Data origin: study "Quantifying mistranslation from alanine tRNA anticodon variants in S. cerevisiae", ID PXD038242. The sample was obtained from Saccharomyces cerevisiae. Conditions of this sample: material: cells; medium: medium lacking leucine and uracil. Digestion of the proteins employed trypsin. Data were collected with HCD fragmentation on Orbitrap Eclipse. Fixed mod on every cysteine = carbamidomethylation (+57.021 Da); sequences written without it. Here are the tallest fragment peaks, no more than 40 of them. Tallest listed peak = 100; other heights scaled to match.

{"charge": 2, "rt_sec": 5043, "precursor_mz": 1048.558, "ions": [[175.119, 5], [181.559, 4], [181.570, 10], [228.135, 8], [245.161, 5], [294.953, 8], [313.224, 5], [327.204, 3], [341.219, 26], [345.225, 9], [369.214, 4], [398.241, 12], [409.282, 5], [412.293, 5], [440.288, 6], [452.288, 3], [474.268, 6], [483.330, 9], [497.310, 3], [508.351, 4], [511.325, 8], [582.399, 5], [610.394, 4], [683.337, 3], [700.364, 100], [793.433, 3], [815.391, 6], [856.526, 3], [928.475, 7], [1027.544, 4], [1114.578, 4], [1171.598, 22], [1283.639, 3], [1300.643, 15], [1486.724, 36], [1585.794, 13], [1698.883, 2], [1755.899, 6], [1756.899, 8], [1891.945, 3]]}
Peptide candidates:
* GIK[+42.0106]GLVWEGSVLDPEEGIR (98%)
Monoisotopic mass: 2095.0950 Da
Intensity explained: 84%
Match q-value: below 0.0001
Protein match: Citrate synthase, mitochondrial (CIT1, P00890)
Residues: 86-104
Taxon: Saccharomyces cerevisiae
Neutral mass: 2095.101 Da
Assignments:
175.12,y1
228.14,internal K[+42.0106]G
313.22,a3
341.22,b3
345.23,y3
398.24,b4
440.29,internal K[+42.0106]GLV
474.27,y4
483.33,a5
511.33,b5
582.40,a6
610.39,b6
683.34,y6-NH3
700.36,y6
815.39,y7
928.48,y8
1027.54,y9
1114.58,y10
1171.60,y11
1300.64,y12
1486.72,y13
1585.79,y14
1698.88,y15
1755.90,y16
1756.90,y16 isotope